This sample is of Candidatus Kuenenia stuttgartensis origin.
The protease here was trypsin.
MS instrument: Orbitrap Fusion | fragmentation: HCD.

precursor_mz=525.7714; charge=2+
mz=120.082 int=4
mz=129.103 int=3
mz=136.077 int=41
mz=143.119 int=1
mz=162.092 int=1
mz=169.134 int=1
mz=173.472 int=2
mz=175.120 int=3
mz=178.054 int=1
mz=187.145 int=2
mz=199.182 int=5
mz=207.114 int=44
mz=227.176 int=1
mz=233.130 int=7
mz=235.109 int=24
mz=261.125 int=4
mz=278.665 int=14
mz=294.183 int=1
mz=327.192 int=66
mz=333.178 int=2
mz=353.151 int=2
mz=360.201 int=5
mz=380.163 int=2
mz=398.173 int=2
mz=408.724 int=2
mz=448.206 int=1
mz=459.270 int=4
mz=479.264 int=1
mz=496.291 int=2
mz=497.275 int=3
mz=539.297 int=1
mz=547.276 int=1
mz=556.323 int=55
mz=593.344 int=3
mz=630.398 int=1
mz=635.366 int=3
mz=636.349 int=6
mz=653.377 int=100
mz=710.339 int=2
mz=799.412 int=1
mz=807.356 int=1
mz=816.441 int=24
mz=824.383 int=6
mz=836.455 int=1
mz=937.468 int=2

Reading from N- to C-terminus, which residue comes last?
Arginine, i.e. R.

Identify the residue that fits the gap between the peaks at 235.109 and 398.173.
A gap of 163.064 fits tyrosine (Y), residue mass 163.063.

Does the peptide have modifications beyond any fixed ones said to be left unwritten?
No reportable modification.

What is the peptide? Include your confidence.
SFYPPVGQR 99%

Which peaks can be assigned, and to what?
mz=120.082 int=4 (imm F)
mz=129.103 int=3 (unknown)
mz=136.077 int=41 (imm Y)
mz=143.119 int=1 (unknown)
mz=162.092 int=1 (unknown)
mz=169.134 int=1 (unknown)
mz=173.472 int=2 (unknown)
mz=175.120 int=3 (y_1)
mz=178.054 int=1 (unknown)
mz=187.145 int=2 (unknown)
mz=199.182 int=5 (unknown)
mz=207.114 int=44 (a_2)
mz=227.176 int=1 (unknown)
mz=233.130 int=7 (internal YP-CO)
mz=235.109 int=24 (b_2)
mz=261.125 int=4 (internal YP)
mz=278.665 int=14 (y_5++)
mz=294.183 int=1 (internal PPV)
mz=327.192 int=66 (y_6++)
mz=333.178 int=2 (unknown)
mz=353.151 int=2 (unknown)
mz=360.201 int=5 (y_3)
mz=380.163 int=2 (b_3-H2O)
mz=398.173 int=2 (b_3)
mz=408.724 int=2 (y_7++)
mz=448.206 int=1 (unknown)
mz=459.270 int=4 (y_4)
mz=479.264 int=1 (internal PPVGQ)
mz=496.291 int=2 (unknown)
mz=497.275 int=3 (unknown)
mz=539.297 int=1 (y_5-NH3)
mz=547.276 int=1 (unknown)
mz=556.323 int=55 (y_5)
mz=593.344 int=3 (unknown)
mz=630.398 int=1 (unknown)
mz=635.366 int=3 (unknown)
mz=636.349 int=6 (y_6-NH3)
mz=653.377 int=100 (y_6)
mz=710.339 int=2 (unknown)
mz=799.412 int=1 (y_7-NH3)
mz=807.356 int=1 (unknown)
mz=816.441 int=24 (y_7)
mz=824.383 int=6 (unknown)
mz=836.455 int=1 (unknown)
mz=937.468 int=2 (unknown)